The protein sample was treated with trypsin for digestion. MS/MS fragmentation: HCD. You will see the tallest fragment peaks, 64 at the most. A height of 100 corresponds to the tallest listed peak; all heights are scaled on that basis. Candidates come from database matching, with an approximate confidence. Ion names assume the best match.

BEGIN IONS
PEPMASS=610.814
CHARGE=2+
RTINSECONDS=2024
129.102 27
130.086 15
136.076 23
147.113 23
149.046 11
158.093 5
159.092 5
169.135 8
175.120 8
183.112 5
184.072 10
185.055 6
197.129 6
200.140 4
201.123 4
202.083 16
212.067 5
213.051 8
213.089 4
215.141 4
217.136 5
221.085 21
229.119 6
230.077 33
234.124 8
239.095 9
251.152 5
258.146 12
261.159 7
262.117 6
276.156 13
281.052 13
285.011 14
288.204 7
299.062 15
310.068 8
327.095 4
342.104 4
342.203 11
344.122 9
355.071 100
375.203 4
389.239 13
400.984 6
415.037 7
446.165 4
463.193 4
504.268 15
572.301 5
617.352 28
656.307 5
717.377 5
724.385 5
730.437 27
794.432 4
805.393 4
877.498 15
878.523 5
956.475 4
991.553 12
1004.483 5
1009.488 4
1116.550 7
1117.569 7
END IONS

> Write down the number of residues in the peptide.
Length: 10 residues.

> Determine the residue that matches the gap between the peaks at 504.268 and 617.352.
Subtraction gives 113.084, which matches the residue mass of leucine or isoleucine (L/I) (113.084).

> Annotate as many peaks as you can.
230.077 [b2], 617.352 [y5], 129.102 [y1-H2O], 730.437 [y6], 147.113 [y1], 202.083 [a2], 504.268 [y4], 130.086 [y1-NH3], 877.498 [y7], 276.156 [y2], 389.239 [y3], 991.553 [y8], 258.146 [y2-H2O], 342.203 [int(LLD)], 344.122 [b3], 213.051 [b2-NH3], 212.067 [b2-H2O], 327.095 [b3-NH3], 375.203 [int(NFL)]

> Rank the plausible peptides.
NDNFLLDIEK (confident)